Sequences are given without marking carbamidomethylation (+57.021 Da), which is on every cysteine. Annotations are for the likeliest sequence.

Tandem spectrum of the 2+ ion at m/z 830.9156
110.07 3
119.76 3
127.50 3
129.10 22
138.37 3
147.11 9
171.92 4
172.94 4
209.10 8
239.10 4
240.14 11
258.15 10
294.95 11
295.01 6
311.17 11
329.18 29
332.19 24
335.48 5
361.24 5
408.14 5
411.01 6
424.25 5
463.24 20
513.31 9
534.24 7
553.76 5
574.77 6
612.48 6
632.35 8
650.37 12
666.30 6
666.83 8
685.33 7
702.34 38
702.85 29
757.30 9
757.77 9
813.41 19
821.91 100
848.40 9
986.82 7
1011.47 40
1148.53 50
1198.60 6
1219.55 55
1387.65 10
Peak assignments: 147.11: y1, 332.19: y3, 463.24: y4, 848.40: y7, 1011.47: y8, 1148.53: y9, 574.77: y9^2+, 1219.55: y10, 666.83: y11^2+, 702.34: y12^2+, 258.15: b2, 329.18: b3, 513.31: b5, 650.37: b6, 813.41: b7, 1198.60: b10, 129.10: y1-18, 240.14: b2-18, 311.17: b3-18, 424.25: b4-18, 632.35: b6-18, 821.91: precursor-18^2+, 209.10: int. AH, 110.07: H immonium
Hits:
1. Q[Deamidated]KAIAHYEQQMGQK - almost certain, 99%
Modifications: deamidation on Q1; Calculated monoisotopic mass: 1659.8039 Da; Error: +7.7 ppm; From protein: Guanylate-binding protein 1 (GBP1, P32455); Residues: 329-342; Species: Homo sapiens; Order taken from the database: Q1-K2, E8-Q10, G12-Q13

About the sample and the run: Species of origin: Homo sapiens. Fragmentation mode: HCD.